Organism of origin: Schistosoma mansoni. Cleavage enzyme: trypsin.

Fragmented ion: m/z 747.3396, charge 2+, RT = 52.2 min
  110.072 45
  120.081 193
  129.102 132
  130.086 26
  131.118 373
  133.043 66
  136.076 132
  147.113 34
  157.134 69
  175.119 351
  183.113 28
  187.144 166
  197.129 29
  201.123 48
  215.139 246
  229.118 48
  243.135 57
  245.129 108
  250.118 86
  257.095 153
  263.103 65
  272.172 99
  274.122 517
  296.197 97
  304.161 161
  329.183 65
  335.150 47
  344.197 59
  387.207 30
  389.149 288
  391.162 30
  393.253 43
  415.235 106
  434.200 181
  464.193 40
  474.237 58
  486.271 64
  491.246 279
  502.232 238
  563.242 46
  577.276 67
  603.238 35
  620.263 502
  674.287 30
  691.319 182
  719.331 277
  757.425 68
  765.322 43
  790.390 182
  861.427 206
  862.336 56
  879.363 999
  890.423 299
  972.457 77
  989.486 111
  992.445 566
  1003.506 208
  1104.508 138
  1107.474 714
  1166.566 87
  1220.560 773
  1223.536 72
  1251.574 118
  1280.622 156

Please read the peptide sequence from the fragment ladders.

Precursor m/z = 747.3396, charge = 2+, neutral mass = 1492.665 Da.

Stepping through the y ions from the C-terminus, beginning from water plus a proton (19.018):
y1 175.119: +156.101 = R
y 434.200: +259.081 = possibly C(+57.02) + V, or M + Q (order not shown)
y 563.242: +129.042 = E
y 620.263: +57.021 = G
y 719.331: +99.068 = V
y 879.363: +160.032 = C(+57.02)
y 992.445: +113.082 = L/I
y 1107.474: +115.029 = D
y 1220.560: +113.086 = L/I
Gap between the last y ion and the whole peptide (MH+): 273.11 = possibly C(+57.02) + L/I, or S + W (order not shown)

b series, reading in from the N-terminus, initial value a proton (1.007):
b2 274.122: +273.115 = possibly C(+57.02) + L/I, or S + W (order not shown)
b3 387.207: +113.085 = L/I
b4 502.232: +115.025 = D

Combined: [273.115 Da]LDLC(+57.02)VGE[259.081 Da]R. These steps give only the mass of each gap. I and L are not distinguished.

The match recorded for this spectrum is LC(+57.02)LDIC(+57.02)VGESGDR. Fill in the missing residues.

- LC(+57.02): calculated 273.115, observed 273.115
- SGD: calculated 259.080, observed 259.081
The whole peptide comes to 1492.665 Da, against 1492.665 measured.

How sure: 99%
Ions assigned:
m/z 175.119: y1
m/z 434.200: y4
m/z 563.242: y5
m/z 620.263: y6
m/z 719.331: y7
m/z 879.363: y8
m/z 992.445: y9
m/z 1107.474: y10
m/z 1220.560: y11
m/z 274.122: b2
m/z 387.207: b3
m/z 502.232: b4
m/z 603.238: y6-NH3
m/z 862.336: y8-NH3
m/z 474.237: a4
m/z 201.123: internal LD-CO
m/z 229.118: internal LD
m/z 389.149: internal C(+57.02)LD
m/z 133.043: immonium C(cam)